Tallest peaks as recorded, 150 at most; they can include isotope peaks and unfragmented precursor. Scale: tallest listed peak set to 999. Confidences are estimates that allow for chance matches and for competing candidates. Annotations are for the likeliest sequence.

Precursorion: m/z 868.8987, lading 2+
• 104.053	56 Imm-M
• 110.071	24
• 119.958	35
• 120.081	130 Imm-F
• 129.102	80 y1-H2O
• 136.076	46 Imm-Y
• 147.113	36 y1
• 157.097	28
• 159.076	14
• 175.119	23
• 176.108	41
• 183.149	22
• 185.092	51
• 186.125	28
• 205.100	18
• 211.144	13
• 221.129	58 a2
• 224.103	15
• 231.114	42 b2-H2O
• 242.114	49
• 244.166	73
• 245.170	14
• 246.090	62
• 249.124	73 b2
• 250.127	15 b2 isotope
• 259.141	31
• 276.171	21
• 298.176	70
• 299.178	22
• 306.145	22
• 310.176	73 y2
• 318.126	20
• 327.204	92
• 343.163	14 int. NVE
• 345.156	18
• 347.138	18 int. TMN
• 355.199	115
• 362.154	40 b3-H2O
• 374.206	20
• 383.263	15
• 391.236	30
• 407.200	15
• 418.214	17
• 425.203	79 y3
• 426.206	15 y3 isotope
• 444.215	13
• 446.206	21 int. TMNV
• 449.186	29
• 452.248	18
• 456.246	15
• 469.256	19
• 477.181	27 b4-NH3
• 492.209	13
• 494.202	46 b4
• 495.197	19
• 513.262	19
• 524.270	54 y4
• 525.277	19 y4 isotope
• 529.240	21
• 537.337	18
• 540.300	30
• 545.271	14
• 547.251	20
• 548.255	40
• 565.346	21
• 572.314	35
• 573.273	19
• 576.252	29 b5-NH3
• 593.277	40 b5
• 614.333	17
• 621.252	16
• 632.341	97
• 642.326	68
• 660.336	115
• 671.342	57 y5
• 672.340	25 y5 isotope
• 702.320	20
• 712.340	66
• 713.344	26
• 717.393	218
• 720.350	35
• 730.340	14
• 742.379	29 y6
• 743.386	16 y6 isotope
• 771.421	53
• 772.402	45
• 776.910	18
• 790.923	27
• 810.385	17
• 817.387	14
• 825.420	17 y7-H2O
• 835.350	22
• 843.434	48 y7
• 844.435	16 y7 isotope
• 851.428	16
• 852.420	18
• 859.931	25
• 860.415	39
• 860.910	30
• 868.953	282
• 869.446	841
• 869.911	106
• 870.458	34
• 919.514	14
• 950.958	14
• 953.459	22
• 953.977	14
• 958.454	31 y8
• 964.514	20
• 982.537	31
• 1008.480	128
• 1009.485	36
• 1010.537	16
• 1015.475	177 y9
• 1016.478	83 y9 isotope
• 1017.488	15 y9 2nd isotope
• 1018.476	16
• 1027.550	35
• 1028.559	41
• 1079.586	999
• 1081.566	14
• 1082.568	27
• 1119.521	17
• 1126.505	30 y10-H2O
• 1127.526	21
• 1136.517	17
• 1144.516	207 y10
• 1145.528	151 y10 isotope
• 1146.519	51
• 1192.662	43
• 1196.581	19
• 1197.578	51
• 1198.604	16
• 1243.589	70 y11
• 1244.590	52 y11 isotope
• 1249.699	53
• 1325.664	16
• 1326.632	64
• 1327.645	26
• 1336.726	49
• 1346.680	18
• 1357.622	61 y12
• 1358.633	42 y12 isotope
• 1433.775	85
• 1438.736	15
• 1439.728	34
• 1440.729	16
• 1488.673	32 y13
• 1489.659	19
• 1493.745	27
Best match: FTMNVEGDTAFVDYK - near certain
Mods: none | Formula: C78H113N17O26S | Mass error: +3.7 ppm | Explained intensity: 27% | Bonds covered: 13 of 14 | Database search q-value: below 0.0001 | Protein: N-acetyltransferase domain-containing protein (Celly_3130, F0RDZ2) | Measured neutral mass: 1735.783 Da

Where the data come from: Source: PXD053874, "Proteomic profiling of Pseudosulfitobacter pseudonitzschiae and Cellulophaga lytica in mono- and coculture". The study covers Cellulophaga lytica and Pseudosulfitobacter pseudonitzschiae. The sample: material: cells from agar colonies; medium: RMAR agar (1.2% agar). The digesting enzyme was trypsin. Run on Orbitrap Exploris 480, fragmented with HCD.